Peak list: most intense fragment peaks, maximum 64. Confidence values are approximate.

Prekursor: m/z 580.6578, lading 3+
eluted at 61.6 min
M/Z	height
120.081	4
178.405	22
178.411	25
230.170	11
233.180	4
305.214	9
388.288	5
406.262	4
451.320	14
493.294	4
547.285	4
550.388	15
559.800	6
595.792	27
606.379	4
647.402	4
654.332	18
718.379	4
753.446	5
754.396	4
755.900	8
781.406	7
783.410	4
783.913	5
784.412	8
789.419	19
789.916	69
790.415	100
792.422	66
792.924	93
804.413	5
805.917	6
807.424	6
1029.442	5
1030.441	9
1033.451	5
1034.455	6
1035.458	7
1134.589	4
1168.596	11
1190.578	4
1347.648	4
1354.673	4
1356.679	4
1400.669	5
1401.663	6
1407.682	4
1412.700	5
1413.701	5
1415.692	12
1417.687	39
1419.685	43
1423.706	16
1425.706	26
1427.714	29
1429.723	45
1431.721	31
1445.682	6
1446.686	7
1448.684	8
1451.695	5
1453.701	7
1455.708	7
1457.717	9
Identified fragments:
- 550.388: y2
- 451.320: y1
- 305.214: whole tag
- 784.412: y4-NH3
- 753.446: b4
- 1134.589: y6
- 1190.578: b7
- 493.294: b2
- 406.262: b1
- 120.081: imm(F)
- 606.379: b3
Call: (tmtpro)-TSIFWNDVK(tmtpro), carrying a sodium ion in place of a proton (+21.982 Da) at an undetermined site (low, 40%); none of these (low, 60%)

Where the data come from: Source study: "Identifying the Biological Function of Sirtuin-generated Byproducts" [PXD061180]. Biological source: Homo sapiens. The sample: strain: HCT116; material: cell lysate; extract: soluble fraction after 48-58 °C heat gradient; multiplexed treatments: water control, O-acetyl-ADP-ribose, ADP-ribose, nicotinamide, NAD, AMP (1 mM each). Proteins were cut into peptides with trypsin. The instrument in this experiment was Orbitrap Fusion Lumos; ions were fragmented by HCD.